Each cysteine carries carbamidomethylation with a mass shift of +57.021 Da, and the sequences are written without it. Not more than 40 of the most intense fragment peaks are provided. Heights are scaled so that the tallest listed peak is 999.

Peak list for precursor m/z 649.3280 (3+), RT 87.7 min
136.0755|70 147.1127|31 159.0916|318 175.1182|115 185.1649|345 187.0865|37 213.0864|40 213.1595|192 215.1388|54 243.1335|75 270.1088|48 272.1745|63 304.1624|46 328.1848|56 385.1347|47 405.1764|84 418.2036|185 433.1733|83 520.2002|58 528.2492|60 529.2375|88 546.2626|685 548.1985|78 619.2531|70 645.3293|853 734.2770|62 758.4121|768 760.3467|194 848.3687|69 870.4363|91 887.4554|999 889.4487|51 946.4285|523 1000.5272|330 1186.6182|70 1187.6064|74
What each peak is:
887.4554,y7
645.3293,y5
758.4121,y6
546.2626,y4
946.4285,b8
185.1649,a2
159.0916,imm. W
760.3467,b7
213.1595,b2
418.2036,y3
175.1182,y1
870.4363,y7-NH3
529.2375,y4-NH3
433.1733,int PDGY
243.1335,int IE
619.2531,int PDGYW
1186.6182,y9
136.0755,imm. Y
528.2492,y4-H2O
328.1848,b3
215.1388,int IE-CO
270.1088,int PDG
385.1347,int DPDG
304.1624,y2
213.0864,int DP
Sequences that fit:
  VLDPDGYWIELVQNER (almost certain)
Mods: none
Molecular formula: C88H132N22O28
Theoretical neutral mass: 1944.9581 Da
Explained intensity: 87%
Cleavages seen: 11 of 15
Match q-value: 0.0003
Termini: one end was not made by the enzyme
Order not fixed by the main ion series: V1-L2, P4-Y7

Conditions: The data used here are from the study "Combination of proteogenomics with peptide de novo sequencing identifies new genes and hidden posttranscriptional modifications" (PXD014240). The sample originates from Sordaria macrospora. Recorded for this sample: strain: R19027 (wild type); genotype: wild type; genome: PRJNA391581; material: mycelium; time: 7 days; medium: BMM liquid medium; method: trypsin digestion, pH 8. The proteins underwent trypsin digestion.